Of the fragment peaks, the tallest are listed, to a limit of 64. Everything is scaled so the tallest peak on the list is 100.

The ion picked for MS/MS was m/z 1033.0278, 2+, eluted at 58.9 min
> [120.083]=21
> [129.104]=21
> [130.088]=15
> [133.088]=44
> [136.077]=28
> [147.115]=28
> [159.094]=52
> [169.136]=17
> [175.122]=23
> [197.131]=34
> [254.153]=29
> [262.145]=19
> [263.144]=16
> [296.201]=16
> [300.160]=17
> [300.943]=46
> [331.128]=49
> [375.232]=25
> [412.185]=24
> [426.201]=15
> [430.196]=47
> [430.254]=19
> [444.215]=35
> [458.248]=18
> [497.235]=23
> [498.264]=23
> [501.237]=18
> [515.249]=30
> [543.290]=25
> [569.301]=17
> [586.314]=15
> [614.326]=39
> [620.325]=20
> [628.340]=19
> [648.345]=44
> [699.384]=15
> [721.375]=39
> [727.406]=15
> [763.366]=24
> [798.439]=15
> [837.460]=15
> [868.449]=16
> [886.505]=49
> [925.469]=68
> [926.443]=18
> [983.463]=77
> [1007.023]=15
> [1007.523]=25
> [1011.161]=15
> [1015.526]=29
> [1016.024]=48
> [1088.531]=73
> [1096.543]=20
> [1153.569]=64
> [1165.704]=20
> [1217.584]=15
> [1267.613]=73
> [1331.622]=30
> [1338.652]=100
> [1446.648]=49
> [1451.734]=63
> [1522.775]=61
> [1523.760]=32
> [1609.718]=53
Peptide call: VSGADIALANGLGYDSWLDK - confident
Formula: C92H141N23O31; Calculated monoisotopic mass: 2064.0164 Da
Peaks accounted for:
y1-18 129.104
y1-17 130.088
immonium Y 136.077
y1 147.115
immonium W 159.094
y2 262.145
internal ADI 300.160
internal SGAD 331.128
y3 375.232
b5-18 412.185
b5 430.196
b6 543.290
b7 614.326
y5 648.345
b8 727.406
y6 763.366
b9 798.439
y7 926.443
y8 983.463
y9 1096.543
y10 1153.569
y11 1267.613
y12 1338.652
y13 1451.734
y14 1522.775
Probable second peptide in the scan: ISAWYDNEYGFTSNMIR/2 at m/z 1033.98, with y1 175.122, b4 458.248, y5 620.325, y6 721.375, y7 868.449, y8 925.469, y9 1088.531, y10 1217.584, y11 1331.622, y12 1446.648, y13 1609.718

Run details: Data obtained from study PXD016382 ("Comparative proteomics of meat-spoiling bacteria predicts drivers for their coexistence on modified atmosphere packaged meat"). Sample conditions: material: bacterial cells; medium: meat simulation medium; time: exponential growth phase. Enzymatic digestion was performed using trypsin. Fragmentation: HCD; instrument: Q Exactive HF-X.